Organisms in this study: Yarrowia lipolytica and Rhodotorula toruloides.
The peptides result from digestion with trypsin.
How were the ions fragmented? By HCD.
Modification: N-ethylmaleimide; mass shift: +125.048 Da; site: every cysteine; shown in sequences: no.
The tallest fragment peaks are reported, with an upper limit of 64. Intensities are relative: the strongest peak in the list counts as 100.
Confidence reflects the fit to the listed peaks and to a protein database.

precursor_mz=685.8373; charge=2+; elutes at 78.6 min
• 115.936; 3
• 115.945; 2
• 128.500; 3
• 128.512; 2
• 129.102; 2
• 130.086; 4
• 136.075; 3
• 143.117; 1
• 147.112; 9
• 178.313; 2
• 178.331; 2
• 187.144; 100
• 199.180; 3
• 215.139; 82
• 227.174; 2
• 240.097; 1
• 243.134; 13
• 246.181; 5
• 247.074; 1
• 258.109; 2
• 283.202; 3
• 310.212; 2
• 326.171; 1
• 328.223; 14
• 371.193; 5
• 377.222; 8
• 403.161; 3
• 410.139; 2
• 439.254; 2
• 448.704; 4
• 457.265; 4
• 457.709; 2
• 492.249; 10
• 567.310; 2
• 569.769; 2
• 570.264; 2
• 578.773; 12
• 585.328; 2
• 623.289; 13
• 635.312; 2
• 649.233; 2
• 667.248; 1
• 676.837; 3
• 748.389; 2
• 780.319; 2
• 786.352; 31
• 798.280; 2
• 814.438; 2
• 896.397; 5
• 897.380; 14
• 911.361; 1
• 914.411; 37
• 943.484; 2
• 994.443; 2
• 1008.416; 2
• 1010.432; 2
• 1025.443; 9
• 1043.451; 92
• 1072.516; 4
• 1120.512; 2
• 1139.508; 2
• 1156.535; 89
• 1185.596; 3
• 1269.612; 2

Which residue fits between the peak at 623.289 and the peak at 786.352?
A gap of 163.063 fits tyrosine (Y), residue mass 163.063.

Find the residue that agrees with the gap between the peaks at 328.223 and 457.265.
Observed 129.042, residue mass 129.043, matched to glutamate (E).

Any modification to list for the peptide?
No modification to report.

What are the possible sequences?
1. TLIEQYMDMVK, 99%

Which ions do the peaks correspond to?
187.144 a2
1043.451 y8
1156.535 y9
215.139 b2
914.411 y7
786.352 y6
328.223 b3
897.380 y7-NH3
243.134 IE internal
623.289 y5
578.773 y9^2
492.249 y4
1025.443 y8-H2O
147.112 y1
377.222 y3
371.193 IEQ internal
246.181 y2
896.397 y7-H2O
457.265 b4
130.086 y1-NH3
448.704 y7-H2O^2
199.180 LI-CO internal
136.075 imm. Y
676.837 precursor-H2O^2
258.109 EQ internal
457.709 y7^2
129.102 y1-H2O
410.139 YMD internal
635.312 y10^2
570.264 y9-NH3^2
310.212 b3-H2O
569.769 y9-H2O^2
1269.612 y10
439.254 b4-H2O
227.174 LI internal
748.389 b6
1139.508 y9-NH3
585.328 b5
567.310 b5-H2O
247.074 MD internal
240.097 EQ-H2O internal

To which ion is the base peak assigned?
You are looking at a2 at m/z 187.144, which corresponds to the first 2 residues (TL), charge 1+, minus CO.

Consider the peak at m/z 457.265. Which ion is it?
At m/z 457.265: b4, corresponding to the first 4 residues (TLIE), charge 1+.